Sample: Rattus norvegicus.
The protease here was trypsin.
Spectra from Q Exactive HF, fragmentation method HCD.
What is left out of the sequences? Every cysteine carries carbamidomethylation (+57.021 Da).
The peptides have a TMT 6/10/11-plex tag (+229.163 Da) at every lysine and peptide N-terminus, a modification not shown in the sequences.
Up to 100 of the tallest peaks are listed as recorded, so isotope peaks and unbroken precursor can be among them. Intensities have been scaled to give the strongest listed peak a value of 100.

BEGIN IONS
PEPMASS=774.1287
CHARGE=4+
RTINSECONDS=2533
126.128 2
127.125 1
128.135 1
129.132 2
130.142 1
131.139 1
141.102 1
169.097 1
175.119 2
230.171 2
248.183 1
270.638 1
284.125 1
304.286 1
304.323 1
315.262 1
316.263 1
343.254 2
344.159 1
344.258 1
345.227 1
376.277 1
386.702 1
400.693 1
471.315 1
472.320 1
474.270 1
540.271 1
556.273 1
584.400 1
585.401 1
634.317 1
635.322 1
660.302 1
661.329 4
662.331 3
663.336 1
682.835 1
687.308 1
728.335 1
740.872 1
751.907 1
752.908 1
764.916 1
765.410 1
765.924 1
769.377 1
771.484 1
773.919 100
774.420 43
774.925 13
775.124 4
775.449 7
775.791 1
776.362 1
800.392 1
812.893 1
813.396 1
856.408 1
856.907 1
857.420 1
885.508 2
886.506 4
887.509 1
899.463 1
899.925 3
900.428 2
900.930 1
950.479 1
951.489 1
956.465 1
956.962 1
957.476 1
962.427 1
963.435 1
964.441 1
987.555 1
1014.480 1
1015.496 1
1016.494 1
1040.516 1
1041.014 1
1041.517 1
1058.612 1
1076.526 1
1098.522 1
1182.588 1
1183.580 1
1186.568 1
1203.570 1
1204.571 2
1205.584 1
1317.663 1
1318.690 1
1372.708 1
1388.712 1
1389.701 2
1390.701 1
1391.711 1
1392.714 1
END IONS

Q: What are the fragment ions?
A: 899.925 [y17(2+)], 900.428 [y17(2+) isotope], 175.119 [y1], 230.171 [cleaved tag], 126.128 [tag reporter], 129.132 [tag reporter], 127.125 [tag reporter], 474.270 [y4], 130.142 [tag reporter], 1014.480 [b6], 131.139 [tag reporter], 1040.516 [y20(2+)], 956.962 [y18(2+) isotope], 128.135 [tag reporter], 856.408 [y16(2+)], 956.465 [y18(2+)], 1041.014 [y20(2+) isotope], 812.893 [y15(2+)], 900.930 [y17(2+) 2nd isotope], 899.463 [b5], 769.377 [y14(2+)], 856.907 [y16(2+) isotope], 800.392 [b4], 1041.517 [y20(2+) 2nd isotope], 687.308 [b3], 284.125 [int DPA], 540.271 [b2], 1318.690 [b10-CH4SO], 1182.588 [b8], 813.396 [y15(2+) isotope], 740.872 [y13(2+)], 345.227 [y3], 1183.580 [b8 isotope]

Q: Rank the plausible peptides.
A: YM(ox)M(ox)IVDPAISSSGPAGSYRPYDEGLR
Reliability: almost certain, 99%
Likely interfering peptide: LQIWDTAGQER, 2+, precursor 773.42. Ions: 471.315 [b2], 584.400 [b3], 661.329 [y6], 776.362 [y7], 885.508 [b5]